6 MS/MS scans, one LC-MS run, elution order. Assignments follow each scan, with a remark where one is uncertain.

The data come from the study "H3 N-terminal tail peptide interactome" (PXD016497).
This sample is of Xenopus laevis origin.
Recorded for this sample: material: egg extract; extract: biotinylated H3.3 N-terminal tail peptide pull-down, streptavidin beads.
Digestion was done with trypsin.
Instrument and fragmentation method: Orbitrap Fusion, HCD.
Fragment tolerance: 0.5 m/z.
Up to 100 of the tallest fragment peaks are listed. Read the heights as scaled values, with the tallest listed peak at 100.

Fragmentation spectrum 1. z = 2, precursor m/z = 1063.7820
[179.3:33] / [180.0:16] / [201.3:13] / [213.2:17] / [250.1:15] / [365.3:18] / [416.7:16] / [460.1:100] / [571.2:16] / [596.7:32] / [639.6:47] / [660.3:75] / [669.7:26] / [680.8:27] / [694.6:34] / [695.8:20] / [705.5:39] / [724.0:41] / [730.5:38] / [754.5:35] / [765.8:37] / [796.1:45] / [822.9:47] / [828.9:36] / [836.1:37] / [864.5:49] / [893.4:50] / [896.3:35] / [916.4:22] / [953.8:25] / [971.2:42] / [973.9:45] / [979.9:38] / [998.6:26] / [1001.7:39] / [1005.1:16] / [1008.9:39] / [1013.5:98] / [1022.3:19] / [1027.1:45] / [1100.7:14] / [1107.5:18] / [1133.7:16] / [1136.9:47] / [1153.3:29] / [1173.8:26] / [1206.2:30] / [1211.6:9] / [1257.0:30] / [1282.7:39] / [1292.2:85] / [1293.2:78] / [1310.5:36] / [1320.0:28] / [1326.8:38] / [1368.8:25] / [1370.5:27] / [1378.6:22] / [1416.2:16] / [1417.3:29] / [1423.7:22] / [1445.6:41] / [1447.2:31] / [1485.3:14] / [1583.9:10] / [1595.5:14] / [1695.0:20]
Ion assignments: none
Best hit: unknown

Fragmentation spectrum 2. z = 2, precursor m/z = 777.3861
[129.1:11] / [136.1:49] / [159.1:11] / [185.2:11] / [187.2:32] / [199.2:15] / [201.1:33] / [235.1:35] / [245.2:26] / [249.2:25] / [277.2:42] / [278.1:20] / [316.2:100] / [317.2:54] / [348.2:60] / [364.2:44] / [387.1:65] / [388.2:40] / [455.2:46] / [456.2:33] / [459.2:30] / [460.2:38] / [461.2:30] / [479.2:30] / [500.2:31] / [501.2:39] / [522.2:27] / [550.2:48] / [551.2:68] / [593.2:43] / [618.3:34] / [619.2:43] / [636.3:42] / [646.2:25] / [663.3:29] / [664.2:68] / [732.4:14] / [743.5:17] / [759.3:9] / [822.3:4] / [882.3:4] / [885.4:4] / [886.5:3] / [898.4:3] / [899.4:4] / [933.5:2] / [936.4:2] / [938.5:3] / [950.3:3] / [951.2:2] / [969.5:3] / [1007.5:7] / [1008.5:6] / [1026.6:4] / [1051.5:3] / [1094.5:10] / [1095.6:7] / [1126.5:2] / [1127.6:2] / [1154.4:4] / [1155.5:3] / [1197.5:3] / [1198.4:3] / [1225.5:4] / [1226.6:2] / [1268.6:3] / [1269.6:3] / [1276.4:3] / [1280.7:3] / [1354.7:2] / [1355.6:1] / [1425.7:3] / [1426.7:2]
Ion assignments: none
Best hit: no reliable match

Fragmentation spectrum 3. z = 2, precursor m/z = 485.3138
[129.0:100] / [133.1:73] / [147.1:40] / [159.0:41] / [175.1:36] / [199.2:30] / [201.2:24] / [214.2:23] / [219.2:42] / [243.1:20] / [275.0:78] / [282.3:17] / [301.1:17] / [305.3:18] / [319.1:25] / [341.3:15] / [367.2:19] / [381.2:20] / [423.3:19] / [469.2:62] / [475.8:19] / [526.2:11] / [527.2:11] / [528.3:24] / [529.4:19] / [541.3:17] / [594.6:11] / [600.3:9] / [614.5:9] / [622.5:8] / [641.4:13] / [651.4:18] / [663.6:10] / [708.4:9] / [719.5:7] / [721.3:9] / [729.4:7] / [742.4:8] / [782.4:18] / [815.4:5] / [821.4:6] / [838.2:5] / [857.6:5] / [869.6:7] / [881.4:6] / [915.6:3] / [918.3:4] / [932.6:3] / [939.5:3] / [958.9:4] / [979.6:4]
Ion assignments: none
Best hit: no confident match

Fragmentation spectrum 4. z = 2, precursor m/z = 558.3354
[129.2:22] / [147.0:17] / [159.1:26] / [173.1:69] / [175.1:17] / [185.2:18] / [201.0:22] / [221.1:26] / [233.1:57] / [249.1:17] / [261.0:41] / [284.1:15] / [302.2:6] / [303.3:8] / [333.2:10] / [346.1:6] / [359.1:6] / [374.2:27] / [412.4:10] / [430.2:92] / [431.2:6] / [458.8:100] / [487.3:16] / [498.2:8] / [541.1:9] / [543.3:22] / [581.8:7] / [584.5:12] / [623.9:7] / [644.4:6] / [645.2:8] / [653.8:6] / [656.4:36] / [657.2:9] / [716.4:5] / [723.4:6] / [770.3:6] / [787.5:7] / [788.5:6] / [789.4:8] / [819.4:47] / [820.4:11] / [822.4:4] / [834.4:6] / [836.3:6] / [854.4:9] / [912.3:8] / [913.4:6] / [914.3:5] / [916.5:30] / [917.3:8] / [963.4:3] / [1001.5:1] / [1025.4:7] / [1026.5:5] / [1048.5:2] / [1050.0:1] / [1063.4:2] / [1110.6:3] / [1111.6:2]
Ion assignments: none
Best hit: no confident match

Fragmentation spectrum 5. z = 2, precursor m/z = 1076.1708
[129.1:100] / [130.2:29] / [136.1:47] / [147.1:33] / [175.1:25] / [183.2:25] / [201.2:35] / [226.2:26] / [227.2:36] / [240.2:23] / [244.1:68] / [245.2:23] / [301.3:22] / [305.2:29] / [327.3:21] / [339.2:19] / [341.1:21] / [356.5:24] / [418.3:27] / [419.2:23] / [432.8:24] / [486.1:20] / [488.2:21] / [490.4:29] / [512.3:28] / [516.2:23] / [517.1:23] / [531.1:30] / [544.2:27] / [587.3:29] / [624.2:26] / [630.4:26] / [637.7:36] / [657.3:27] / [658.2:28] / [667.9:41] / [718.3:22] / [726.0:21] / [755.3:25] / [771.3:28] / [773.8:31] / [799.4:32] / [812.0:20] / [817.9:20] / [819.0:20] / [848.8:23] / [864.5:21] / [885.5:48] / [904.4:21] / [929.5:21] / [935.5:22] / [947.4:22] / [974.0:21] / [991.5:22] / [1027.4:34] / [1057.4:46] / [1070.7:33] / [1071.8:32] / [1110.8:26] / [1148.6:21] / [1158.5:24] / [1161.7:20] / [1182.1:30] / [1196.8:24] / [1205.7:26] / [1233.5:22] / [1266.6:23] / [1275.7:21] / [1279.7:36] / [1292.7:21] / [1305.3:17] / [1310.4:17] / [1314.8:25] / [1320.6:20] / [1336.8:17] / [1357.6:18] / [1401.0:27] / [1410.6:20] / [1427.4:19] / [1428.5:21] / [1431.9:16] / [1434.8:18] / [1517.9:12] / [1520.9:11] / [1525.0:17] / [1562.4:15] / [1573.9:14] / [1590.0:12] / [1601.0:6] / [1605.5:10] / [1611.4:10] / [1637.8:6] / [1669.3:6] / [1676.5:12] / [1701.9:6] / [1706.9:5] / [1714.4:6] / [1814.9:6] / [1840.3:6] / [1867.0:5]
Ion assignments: none
Best hit: no peptide assigned

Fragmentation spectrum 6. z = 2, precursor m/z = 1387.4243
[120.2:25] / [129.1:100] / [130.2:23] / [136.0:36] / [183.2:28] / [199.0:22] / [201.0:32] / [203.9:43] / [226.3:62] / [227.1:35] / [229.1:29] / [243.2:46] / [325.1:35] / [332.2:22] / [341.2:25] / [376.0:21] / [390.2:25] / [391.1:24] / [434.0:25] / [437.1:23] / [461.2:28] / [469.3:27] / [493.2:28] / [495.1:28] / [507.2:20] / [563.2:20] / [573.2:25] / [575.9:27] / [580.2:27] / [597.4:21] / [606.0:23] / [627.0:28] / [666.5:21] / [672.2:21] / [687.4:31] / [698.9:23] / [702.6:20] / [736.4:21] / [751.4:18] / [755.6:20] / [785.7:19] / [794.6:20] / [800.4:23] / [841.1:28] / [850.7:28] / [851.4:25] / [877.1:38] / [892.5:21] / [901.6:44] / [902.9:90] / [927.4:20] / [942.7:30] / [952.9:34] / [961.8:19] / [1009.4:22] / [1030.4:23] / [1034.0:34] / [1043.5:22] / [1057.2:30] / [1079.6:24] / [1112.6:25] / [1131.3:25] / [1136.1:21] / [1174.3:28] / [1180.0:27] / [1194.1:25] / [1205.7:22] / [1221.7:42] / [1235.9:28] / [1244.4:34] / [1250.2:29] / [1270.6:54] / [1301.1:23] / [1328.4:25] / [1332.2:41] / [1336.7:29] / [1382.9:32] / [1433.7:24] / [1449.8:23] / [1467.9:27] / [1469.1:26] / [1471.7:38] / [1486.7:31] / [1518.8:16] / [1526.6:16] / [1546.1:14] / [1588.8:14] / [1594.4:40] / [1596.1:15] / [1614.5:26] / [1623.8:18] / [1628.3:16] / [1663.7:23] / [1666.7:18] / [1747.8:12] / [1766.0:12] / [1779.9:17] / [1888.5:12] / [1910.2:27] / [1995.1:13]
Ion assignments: none
Best hit: no confident match